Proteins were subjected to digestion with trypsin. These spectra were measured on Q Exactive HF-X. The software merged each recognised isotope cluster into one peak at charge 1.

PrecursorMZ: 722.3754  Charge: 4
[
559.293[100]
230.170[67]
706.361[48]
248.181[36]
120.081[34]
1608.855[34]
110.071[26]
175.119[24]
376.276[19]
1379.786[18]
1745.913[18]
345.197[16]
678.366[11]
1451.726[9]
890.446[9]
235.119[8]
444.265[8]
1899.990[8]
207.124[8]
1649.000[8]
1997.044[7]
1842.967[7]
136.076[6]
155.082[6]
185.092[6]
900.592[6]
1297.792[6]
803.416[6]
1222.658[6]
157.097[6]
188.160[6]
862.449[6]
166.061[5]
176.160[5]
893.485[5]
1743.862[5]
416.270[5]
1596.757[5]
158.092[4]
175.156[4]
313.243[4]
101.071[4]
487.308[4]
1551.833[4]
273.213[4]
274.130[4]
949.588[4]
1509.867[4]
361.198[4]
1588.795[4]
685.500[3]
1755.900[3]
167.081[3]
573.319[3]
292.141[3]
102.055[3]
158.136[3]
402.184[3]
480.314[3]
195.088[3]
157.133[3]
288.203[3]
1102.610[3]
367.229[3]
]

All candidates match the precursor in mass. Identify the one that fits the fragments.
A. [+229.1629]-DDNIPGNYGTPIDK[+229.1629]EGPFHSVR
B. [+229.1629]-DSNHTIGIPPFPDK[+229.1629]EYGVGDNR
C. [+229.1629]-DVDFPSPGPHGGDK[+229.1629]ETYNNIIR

The answer is [+229.1629]-DVDFPSPGPHGGDK[+229.1629]ETYNNIIR, option C.

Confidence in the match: 0.99
Explained peaks:
ion	m/z
immonium E	102.055
immonium H	110.071
immonium F	120.081
immonium Y	136.076
int(PG)	155.082
int(PS-CO)	157.097
y1-NH3	158.092
int(PS-H2O)	167.081
y1	175.119
int(PS)	185.092
int(HG)	195.088
int(PH-CO)	207.124
tag ion	230.170
int(PH)	235.119
y2	288.203
int(GPH)	292.141
b1	345.197
a2	416.270
b2	444.265
int(K[+229.1629]E)	487.308
b3	559.293
a4	678.366
b4	706.361
b5	803.416
a6	862.449
b6	890.446
y7	893.485
y9	1379.786
y11	1551.833
y12	1608.855
y13	1745.913
y14	1842.967
y15	1899.990
y16	1997.044